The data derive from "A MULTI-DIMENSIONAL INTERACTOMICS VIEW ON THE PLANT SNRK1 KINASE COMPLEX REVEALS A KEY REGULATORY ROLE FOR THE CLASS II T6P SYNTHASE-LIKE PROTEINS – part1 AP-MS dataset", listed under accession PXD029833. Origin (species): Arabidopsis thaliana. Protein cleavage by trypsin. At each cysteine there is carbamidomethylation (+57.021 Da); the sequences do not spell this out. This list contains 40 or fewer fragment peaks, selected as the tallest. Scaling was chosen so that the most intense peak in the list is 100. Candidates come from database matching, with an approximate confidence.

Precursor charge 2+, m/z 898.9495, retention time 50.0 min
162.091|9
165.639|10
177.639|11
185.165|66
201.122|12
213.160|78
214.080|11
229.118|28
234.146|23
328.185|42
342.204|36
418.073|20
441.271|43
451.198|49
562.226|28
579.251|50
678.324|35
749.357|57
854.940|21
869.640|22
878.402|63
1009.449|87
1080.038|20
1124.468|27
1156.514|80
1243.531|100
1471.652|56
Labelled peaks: a2 = 185.165, internal LS = 201.122, b2 = 213.160, internal LD = 229.118, y2 = 234.146, internal LLD = 342.204, b4 = 441.271, y4 = 451.198, y5-NH3 = 562.226, y5 = 579.251, y6 = 678.324, y7 = 749.357, y8 = 878.402, y9 = 1009.449, y10 = 1156.514, y11 = 1243.531, y13 = 1471.652
Sequence: VLLDLSFMEAVQGCSK
Match probability: 99%
Next best: nothing close
Elemental formula: C78H129N19O25S2
Calculated monoisotopic mass: 1795.8848 Da
Mass error: -0.2 ppm
Share of listed intensity explained: 82%
Cleavages seen: 12 of 15
Order not shown by the fragments: V1-L2, G13-C14, S15-K16